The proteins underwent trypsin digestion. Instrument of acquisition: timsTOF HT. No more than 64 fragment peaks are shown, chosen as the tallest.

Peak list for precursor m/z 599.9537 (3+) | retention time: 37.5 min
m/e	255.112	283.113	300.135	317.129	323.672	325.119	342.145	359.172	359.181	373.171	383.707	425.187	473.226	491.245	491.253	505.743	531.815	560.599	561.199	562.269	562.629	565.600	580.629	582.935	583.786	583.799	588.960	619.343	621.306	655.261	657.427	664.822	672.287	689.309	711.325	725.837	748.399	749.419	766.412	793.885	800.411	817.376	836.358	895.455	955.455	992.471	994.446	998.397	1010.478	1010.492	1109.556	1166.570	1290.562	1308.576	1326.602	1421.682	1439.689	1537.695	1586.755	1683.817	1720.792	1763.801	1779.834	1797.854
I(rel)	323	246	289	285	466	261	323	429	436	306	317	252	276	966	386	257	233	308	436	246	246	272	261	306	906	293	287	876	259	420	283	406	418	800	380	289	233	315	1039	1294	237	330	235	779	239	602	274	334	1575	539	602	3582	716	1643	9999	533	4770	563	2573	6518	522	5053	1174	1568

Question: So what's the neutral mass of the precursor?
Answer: Subtract 1.00728 from the m/z and multiply the result by 3: 1796.839 Da.

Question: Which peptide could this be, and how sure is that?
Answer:
- NPFIC(+57.02)GVDEFKTQDK - 0.99

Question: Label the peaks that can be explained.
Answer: 317.13 = int(C(+57.02)GV); 342.15 = b3-NH3; 359.17 = b3; 373.17 = y3-NH3; 383.71 = y6++; 491.25 = y4; 505.74 = y8++; 583.79 = y10++; 619.34 = y5; 672.29 = b6-NH3; 689.31 = b6; 748.40 = y6-H2O; 766.41 = y6; 793.89 = y13++; 817.38 = b14-H2O++; 895.46 = y7; 992.47 = y8-H2O; 1010.48 = y8; 1109.56 = y9; 1166.57 = y10; 1326.60 = y11; 1421.68 = y12-H2O; 1439.69 = y12; 1586.76 = y13; 1683.82 = y14; 1797.85 = precursor

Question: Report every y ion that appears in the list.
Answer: y4, y5, y6, y7, y8, y9, y10, y11, y12, y13 and y14.